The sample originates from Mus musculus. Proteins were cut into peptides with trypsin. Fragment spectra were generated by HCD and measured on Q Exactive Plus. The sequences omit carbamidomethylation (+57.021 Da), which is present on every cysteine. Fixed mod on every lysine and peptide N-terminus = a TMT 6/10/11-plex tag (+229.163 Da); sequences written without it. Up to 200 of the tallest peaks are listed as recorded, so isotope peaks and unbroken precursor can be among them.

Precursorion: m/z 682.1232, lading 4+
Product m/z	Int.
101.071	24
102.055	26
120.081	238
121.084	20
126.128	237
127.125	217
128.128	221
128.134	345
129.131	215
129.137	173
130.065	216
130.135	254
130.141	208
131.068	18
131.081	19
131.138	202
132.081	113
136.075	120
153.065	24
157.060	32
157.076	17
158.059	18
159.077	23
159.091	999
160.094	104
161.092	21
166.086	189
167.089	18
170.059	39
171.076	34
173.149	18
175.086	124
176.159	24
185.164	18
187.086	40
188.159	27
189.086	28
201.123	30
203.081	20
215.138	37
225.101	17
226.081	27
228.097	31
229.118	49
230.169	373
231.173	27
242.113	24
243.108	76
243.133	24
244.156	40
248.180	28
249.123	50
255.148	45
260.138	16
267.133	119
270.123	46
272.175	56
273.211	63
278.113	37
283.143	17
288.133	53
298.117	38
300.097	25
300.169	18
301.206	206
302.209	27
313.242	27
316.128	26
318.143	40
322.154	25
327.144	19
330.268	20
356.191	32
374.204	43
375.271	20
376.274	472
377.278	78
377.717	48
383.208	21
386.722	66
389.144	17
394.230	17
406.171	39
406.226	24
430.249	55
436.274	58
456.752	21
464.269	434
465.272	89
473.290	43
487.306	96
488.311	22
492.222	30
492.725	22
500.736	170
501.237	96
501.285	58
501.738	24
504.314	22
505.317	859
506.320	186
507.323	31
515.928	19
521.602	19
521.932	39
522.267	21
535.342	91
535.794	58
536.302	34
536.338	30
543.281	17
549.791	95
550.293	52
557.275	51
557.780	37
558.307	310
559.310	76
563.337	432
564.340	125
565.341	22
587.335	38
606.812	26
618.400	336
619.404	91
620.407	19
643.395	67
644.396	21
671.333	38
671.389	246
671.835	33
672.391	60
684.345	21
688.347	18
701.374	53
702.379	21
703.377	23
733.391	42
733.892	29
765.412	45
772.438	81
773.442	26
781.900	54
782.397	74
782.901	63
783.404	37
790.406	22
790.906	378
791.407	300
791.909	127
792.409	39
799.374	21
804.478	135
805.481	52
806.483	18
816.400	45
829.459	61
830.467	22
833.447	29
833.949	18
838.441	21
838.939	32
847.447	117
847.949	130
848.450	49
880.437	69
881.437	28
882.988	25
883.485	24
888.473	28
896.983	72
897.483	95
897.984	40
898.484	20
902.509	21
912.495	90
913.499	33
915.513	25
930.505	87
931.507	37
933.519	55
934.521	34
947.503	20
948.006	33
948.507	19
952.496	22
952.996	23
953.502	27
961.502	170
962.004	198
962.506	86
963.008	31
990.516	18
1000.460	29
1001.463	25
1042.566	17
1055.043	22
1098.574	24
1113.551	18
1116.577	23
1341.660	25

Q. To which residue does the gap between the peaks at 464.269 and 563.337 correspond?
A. Measured gap 99.068 versus residue mass 99.068: a match to valine (V).

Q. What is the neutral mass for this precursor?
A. Mass (neutral) 2724.464 Da, computed as (m/z − 1.00728) × 4.

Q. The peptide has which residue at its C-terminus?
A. Lysine [K].

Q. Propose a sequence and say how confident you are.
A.
  AYVW[Oxidation]DNNKDLVEWLEK | high

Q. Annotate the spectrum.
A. 376.274 y1 +K, 505.317 y2 +E, 618.400 y3 +L, 804.478 y4 +W, 933.519 y5 +E, 301.206 b1 +A, 464.269 b2 +Y, 563.337 b3 +V, 765.412 b4 +W[Oxidation], 880.437 b5 +D, 733.391 b8++ +NNK, 790.906 b9++ +D, 847.447 b10++ +L, 896.983 b11++ +V, 961.502 b12++ +E, 487.306 y2-H2O, 244.156 y2-H2O++, 394.230 y4-NH3++, 915.513 y5-H2O, 781.900 b9-H2O++, 782.397 b9-NH3++, 838.441 b10-H2O++, 838.939 b10-NH3++, 888.473 b11-NH3++, 952.496 b12-H2O++, 273.211 a1, 436.274 a2, 535.342 a3, 201.123 internal DL-CO, 215.138 internal LE-CO, 229.118 internal DL, 243.133 internal LE, 272.175 internal WL-CO, 288.133 internal EW-CO, 298.117 internal EW-H2O, 300.169 internal WL, 316.128 internal EW, 473.290 internal KD, 587.335 internal NKD, 701.374 internal DNNK, 102.055 immonium E, 136.075 immonium Y, 159.091 immonium W, 230.169 whole tag, 126.128 reporter, 127.125 reporter, 128.128 reporter, 128.134 reporter, 129.131 reporter, 129.137 reporter, 130.135 reporter, 130.141 reporter, 131.138 reporter, 160.094 immonium W iso1, 231.173 whole tag iso1, 302.209 b1 iso1, 377.278 y1 iso1, 465.272 b2 iso1, 488.311 y2-H2O iso1, 506.320 y2 iso1, 507.323 y2 iso2, 564.340 b3 iso1, 565.341 b3 iso2, 619.404 y3 iso1, 620.407 y3 iso2, 702.379 internal DNNK iso1, 733.892 b8++ iso1, 782.901 b9-NH3++ iso1, 783.404 b9-NH3++ iso2, 791.407 b9++ iso1, 791.909 b9++ iso2, 792.409 b9++ iso3, 805.481 y4 iso1, 806.483 y4 iso2, 847.949 b10++ iso1, 848.450 b10++ iso2, 881.437 b5 iso1, 897.483 b11++ iso1, 897.984 b11++ iso2, 898.484 b11++ iso3, 934.521 y5 iso1, 952.996 b12-H2O++ iso1, 953.502 b12-H2O++ iso2, 962.004 b12++ iso1, 962.506 b12++ iso2, 963.008 b12++ iso3

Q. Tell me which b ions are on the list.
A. b1, b2, b3, b4, b5, b8, b9, b10, b11 and b12.

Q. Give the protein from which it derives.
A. Acetyl-CoA carboxylase 1 (Acaca, Q5SWU9), residues 2260 to 2275.

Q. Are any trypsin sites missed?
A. Missed after K8; count 1.

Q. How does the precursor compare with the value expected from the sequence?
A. Using the theoretical m/z of 682.1256, one obtains an error of -3.5 ppm.